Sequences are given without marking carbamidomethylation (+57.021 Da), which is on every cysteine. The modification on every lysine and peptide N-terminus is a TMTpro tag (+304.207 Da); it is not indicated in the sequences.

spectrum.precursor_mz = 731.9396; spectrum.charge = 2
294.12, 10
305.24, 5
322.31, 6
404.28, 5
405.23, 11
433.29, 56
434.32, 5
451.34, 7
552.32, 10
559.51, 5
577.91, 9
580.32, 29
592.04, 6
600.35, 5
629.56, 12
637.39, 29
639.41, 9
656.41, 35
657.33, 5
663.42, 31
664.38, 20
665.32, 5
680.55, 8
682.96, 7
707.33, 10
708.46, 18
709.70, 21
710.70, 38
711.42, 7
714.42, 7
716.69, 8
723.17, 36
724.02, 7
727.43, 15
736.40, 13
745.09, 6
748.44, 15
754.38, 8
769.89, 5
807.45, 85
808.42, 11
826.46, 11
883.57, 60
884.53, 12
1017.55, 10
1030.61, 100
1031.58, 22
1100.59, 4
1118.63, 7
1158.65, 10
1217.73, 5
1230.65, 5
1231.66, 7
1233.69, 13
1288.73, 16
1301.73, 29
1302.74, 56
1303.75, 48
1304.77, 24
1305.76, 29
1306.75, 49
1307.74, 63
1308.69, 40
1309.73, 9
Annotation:
- 656.41: y6
- 727.43: y7 +A
- 826.46: y8 +V
- 883.57: y9 +G
- 1030.61: y10 +F
- 433.29: b1 +Q
- 580.32: b2 +F
- 637.39: b3 +G
- 736.40: b4 +V
- 807.45: b5 +A
- 1017.55: b7 +PL
- 1118.63: b8 +T
- 1217.73: b9 +V
- 1288.73: b10 +A
- 639.41: y6-NH3
- 1100.59: b8-H2O
- 405.23: a1
- 552.32: a2
- 708.46: a4
- 723.17: precursor-H2O²⁺
- 434.32: b1 isotope
- 657.33: y6 isotope
- 808.42: b5 isotope
- 884.53: y9 isotope
- 1031.58: y10 isotope
Suggested sequence: QFGVAPLTVAR 99%
PTMs: only the fixed ones | Formula: C61[13C]7H112N16[15N]2O17 | Monoisotopic mass: 1461.8628 Da | Mass error: +1.2 ppm | Matched intensity: 48% | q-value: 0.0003 | Precursor neutral mass: 1461.865 Da | Order not fixed by the main ion series: P6-L7

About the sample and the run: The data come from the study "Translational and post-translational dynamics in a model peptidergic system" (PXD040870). In terms of species, the sample is from Rattus norvegicus. Experimental condition: strain: Sprague Dawley; material: supraoptic nucleus (neuronal cell bodies); group: treatments mixed within TMT plex: control and 48 h water deprivation; fraction: 12. Enzyme: trypsin. The peptide ions were fragmented by CID; the mass spectrometer was Orbitrap Fusion Lumos. Fragment masses are of low resolution, good to about 0.5 m/z.